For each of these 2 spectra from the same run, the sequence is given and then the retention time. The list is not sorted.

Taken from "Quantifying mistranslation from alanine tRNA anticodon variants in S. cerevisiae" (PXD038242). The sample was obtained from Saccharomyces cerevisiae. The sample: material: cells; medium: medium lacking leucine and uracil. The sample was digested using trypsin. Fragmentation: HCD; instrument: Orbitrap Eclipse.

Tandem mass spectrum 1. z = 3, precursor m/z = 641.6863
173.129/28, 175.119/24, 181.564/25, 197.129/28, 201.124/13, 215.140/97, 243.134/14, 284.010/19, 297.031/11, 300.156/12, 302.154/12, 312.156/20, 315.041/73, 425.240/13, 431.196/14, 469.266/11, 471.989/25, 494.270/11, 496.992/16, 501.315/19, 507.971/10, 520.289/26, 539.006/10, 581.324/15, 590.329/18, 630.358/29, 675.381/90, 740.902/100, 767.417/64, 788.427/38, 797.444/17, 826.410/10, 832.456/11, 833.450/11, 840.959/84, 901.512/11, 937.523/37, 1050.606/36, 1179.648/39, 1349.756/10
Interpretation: EISLMK(+42.01)ELK(+42.01)HENIVR, 90%
Peaks accounted for: 173.129 [IS-CO internal] | 175.119 [y1+] | 201.124 [IS internal] | 215.140 [a2+] | 243.134 [b2+] | 300.156 [K(+42.01)E internal] | 302.154 [MK(+42.01) internal] | 312.156 [b3-H2O+] | 425.240 [b4-H2O+] | 431.196 [MK(+42.01)E internal] | 469.266 [y7++] | 501.315 [y4+] | 581.324 [y9-H2O++] | 590.329 [y9++] | 630.358 [y5+] | 675.381 [y10++] | 740.902 [y11++] | 767.417 [y6+] | 797.444 [y12++] | 840.959 [y13++] | 937.523 [y7+] | 1050.606 [y8+] | 1179.648 [y9+] | 1349.756 [y10+]
Retention time: 71.3 min

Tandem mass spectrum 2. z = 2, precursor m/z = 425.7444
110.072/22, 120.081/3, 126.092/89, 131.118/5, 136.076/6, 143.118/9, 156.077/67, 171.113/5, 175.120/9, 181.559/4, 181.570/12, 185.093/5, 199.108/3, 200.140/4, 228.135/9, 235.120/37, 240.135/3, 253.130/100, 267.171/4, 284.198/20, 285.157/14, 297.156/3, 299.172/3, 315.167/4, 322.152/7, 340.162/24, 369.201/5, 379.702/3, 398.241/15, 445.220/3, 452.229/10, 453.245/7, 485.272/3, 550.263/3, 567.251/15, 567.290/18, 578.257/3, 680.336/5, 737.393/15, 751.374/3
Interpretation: LK(+42.01)NISPH, 99%
Peaks accounted for: 110.072 [immonium H] | 126.092 [immonium K(ac)-NH3] | 143.118 [immonium K(ac)] | 156.077 [y1+] | 185.093 [SP internal] | 200.140 [NI-CO internal] | 228.135 [NI internal] | 235.120 [y2-H2O+] | 253.130 [y2+] | 267.171 [b2-NH3+] | 284.198 [b2+] | 285.157 [K(+42.01)N internal] | 297.156 [NIS-H2O internal] | 315.167 [NIS internal] | 322.152 [y3-H2O+] | 340.162 [y3+] | 369.201 [y6++] | 398.241 [b3+] | 453.245 [y4+] | 485.272 [K(+42.01)NIS internal] | 550.263 [y5-NH3+] | 567.290 [y5+] | 737.393 [y6+]
Retention time: 23.3 min